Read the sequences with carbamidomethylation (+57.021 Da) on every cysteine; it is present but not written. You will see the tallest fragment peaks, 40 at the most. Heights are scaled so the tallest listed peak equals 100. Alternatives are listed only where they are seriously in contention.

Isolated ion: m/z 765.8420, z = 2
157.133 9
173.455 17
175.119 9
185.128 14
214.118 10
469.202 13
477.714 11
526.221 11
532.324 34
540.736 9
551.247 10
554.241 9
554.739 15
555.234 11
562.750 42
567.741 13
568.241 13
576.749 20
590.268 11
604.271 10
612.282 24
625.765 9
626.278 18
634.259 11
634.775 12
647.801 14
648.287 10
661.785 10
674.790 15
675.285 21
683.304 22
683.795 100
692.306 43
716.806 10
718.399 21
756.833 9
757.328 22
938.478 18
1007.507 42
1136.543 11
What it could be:
1) VNSENIIENTVNF + a calcium ion in place of two protons (+37.947 Da) (site open) - 40%
Precursor neutral mass: 1529.669 Da
Labelled peaks:
m/z 757.328: parent-NH3++
m/z 526.221: b5-H2O+
m/z 214.118: b2+
m/z 756.833: parent-H2O++

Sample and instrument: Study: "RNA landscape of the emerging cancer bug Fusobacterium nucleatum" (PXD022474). Species sampled: Fusobacterium nucleatum subsp. nucleatum ATCC 23726. Recorded for this sample: strain: ATCC 23726. Proteins were digested with trypsin. Spectra were recorded on Orbitrap Fusion using HCD fragmentation.